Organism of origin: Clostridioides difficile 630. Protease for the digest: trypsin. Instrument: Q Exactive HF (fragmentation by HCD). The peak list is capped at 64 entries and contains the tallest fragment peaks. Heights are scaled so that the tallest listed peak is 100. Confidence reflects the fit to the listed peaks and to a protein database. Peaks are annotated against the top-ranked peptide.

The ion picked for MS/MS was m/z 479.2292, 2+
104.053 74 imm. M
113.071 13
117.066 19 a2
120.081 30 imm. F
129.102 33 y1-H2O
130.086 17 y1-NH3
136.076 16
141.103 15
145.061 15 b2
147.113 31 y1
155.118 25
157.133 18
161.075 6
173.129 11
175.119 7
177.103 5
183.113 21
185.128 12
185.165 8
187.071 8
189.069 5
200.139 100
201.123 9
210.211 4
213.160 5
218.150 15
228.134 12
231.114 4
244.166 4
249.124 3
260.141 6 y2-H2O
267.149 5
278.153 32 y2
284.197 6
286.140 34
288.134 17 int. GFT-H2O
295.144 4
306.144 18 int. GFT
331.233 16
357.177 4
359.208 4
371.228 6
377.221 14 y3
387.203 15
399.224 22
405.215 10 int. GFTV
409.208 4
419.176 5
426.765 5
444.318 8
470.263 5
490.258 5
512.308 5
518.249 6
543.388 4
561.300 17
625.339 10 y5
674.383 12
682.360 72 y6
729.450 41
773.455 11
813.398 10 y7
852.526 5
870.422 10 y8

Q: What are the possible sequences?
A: SGMGFTVMK - 0.99
Another precursor seems to contribute: NIGEVIIAK (2+, m/z 478.79): 218.150 (y2) | 228.134 (b2) | 331.233 (y3) | 444.318 (y4) | 543.388 (y5) | 729.450 (y7)